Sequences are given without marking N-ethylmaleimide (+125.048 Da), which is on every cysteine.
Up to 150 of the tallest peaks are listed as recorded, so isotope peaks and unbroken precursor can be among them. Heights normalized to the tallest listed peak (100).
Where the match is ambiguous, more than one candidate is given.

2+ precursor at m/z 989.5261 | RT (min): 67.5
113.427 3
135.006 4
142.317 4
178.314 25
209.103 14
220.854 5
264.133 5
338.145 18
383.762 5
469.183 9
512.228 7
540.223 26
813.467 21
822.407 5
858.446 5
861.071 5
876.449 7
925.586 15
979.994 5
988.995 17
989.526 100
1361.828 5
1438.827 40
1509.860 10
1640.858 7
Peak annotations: 1438.83 -> y14, 1509.86 -> y15 +A, 209.10 -> b2 +AH, 338.15 -> b3 +E, 469.18 -> b4 +M, 540.22 -> b5 +A, 822.41 -> b16-H2O(2+), 512.23 -> a5, 989.53 -> parent(2+)
Hits:
1. AHEMAPEAVQQVVGLTVAK (prob. 60%)
Observed mass: 1977.038 Da

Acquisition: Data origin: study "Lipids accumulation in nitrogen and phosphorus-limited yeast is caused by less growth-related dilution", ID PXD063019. Species in the dataset: Yarrowia lipolytica and Rhodotorula toruloides. Experimental condition: strain: IFO0880; material: cells; method: label-free data-dependent acquisition, Orbitrap Fusion Lumos. Protease for the digest: trypsin. The experiment used HCD for fragmentation.